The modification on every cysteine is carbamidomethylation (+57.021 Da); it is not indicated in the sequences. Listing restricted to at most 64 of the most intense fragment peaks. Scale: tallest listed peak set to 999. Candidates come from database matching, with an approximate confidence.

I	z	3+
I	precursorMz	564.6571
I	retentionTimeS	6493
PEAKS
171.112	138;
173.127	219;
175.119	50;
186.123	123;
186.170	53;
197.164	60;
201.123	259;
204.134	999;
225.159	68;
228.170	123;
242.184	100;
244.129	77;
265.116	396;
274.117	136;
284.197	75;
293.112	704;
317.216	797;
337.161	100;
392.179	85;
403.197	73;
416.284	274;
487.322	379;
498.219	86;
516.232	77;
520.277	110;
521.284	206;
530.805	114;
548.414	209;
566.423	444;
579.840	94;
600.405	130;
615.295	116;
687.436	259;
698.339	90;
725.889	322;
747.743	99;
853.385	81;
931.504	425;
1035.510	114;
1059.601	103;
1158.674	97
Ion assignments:
mz,ion
204.134,y2
317.216,y3
416.284,y4
487.322,y5
600.405,y6
687.436,y7
931.504,y9
1059.601,y10
1158.674,y11
579.840,y11^2
725.889,y13^2
242.184,b2
186.123,y2-18
225.159,b2-17
171.112,internal AV
173.127,internal SL-28
201.123,internal SL
228.170,internal VK
244.129,internal KD
265.116,internal YE-28
284.197,internal LAV
293.112,internal YE
392.179,internal YEV
520.277,internal KYEV
Best hit: IKYEVKDESLAVLGK
Match confidence: 0.99
Elemental formula: C77H130N18O24 | Calculated monoisotopic mass: 1690.9505 Da | Precursor error: -0.6 ppm | Cleavages seen: 10 of 14 | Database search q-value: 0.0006 | Measured neutral mass: 1690.949 Da

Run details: Conditions of this sample: organism: Trichodesmium; material: colonies of mixed morphology; setting: open ocean surface, subtropical Atlantic; extract: SDS protein extract, tryptic digest. The sample was digested using trypsin. Mass spectrometer used: Q Exactive HF.